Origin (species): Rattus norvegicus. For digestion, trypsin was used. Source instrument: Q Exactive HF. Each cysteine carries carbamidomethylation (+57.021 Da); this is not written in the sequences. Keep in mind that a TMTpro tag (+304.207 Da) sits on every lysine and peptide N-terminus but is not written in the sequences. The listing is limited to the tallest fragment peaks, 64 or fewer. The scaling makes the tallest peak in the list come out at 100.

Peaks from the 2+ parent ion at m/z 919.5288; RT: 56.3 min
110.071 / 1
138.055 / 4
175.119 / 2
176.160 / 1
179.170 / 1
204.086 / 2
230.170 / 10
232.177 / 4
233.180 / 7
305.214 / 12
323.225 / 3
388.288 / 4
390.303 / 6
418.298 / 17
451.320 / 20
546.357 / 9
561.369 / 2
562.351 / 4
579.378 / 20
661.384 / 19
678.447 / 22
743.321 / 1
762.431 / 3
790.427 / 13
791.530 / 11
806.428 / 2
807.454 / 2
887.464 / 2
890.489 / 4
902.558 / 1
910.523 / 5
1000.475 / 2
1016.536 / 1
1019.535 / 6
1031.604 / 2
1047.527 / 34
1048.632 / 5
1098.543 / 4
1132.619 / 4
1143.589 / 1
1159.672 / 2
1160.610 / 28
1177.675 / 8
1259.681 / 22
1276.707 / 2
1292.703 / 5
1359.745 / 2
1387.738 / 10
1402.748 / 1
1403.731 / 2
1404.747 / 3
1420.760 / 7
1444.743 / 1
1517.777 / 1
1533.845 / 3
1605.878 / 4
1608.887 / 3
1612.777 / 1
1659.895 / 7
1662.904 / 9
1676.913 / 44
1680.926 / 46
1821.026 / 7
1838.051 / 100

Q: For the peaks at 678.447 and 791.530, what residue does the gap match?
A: The residue matching the gap of 113.083 is leucine or isoleucine (L/I), residue mass 113.084.

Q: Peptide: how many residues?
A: It contains 10 residues.

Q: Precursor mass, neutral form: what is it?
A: 1837.043 Da, obtained as 2 × (m/z − 1.00728).

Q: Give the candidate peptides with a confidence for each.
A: LQDEQEIVQK
Chance of being right: 99%

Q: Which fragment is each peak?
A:
451.320 → y1
579.378 → y2
678.447 → y3
791.530 → y4
1048.632 → y6
1177.675 → y7
1292.703 → y8
1420.760 → y9
418.298 → b1
546.357 → b2
661.384 → b3
790.427 → b4
1047.527 → b6
1160.610 → b7
1259.681 → b8
1387.738 → b9
561.369 → y2-H2O
562.351 → y2-NH3
902.558 → y5-H2O
1031.604 → y6-NH3
1159.672 → y7-H2O
1402.748 → y9-H2O
1403.731 → y9-NH3
1143.589 → b7-NH3
390.303 → a1
762.431 → a4
1019.535 → a6
1132.619 → a7
1359.745 → a9
910.523 → prec-H2O++
1838.051 → prec
305.214 → cleaved tag